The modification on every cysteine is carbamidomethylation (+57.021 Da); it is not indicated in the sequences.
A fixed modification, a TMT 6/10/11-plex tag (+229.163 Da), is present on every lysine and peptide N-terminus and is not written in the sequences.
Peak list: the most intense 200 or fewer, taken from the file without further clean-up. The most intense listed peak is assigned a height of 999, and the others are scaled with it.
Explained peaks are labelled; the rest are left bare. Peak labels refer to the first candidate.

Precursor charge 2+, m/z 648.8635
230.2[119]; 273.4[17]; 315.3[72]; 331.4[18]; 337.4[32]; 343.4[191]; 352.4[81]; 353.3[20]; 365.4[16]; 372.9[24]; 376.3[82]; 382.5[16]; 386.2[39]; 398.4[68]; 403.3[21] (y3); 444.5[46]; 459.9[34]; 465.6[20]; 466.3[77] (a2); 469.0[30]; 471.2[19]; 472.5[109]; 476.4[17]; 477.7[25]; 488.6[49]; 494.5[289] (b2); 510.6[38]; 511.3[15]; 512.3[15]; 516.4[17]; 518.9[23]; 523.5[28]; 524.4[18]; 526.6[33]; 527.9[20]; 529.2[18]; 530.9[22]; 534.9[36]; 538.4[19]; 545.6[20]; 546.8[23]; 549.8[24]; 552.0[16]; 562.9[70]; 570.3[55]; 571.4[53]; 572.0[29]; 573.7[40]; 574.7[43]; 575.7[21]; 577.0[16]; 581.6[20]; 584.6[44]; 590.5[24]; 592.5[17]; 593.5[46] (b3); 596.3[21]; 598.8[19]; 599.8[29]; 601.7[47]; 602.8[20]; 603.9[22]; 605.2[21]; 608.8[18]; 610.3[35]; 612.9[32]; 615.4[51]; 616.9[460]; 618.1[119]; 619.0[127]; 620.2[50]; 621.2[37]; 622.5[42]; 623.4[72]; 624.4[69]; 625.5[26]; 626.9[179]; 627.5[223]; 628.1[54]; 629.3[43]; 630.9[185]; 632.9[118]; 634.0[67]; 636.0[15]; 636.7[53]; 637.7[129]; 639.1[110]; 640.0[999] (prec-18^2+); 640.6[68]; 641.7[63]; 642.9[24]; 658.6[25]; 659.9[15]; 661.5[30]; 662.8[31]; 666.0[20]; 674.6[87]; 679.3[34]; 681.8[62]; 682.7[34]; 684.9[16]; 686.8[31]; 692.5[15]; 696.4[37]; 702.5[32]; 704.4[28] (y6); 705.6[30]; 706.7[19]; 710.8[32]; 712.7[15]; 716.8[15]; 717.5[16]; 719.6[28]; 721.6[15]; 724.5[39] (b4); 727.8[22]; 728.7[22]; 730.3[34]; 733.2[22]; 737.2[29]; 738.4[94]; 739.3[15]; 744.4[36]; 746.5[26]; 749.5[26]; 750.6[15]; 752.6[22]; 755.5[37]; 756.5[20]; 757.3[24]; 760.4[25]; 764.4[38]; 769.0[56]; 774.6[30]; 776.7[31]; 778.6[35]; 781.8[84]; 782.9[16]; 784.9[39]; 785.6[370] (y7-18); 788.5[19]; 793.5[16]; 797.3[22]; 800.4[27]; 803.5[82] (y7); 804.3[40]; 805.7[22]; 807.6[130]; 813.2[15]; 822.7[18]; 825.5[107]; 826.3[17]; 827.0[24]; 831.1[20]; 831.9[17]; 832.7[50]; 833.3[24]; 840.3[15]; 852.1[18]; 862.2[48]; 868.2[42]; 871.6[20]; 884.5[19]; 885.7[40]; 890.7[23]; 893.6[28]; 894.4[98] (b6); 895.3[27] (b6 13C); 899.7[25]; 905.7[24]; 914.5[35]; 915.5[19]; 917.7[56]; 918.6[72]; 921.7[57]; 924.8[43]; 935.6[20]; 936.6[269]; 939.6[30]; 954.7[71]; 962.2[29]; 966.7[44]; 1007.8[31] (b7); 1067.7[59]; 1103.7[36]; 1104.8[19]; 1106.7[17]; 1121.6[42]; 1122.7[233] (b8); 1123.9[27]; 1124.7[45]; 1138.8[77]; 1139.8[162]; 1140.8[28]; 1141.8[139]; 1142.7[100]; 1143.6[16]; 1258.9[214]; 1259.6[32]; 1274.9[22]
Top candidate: TYVMGLLDR
Confidence: almost certain, 99%
PTMs: only the fixed ones
Chemical formula: C55[13C]4H98N13[15N]O16S
Theoretical neutral mass: 1295.7110 Da
Matched intensity: 21%
Bond coverage: 6 of 8
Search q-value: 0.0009
Organism: Mus musculus
Neutral mass: 1295.712 Da
Order taken from the database: T1-Y2, G5-L6

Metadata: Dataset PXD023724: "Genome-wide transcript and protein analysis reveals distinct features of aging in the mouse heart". The sample comes from Mus musculus. The sample: strain: Diversity Outbred; material: heart; mixed in run: 10 mice of ages 6, 12 and 18 months, both sexes. The sample was digested using trypsin. For these measurements the instrument was Orbitrap Fusion and fragmentation was done by CID. Fragment masses are of low resolution, good to about 0.5 m/z.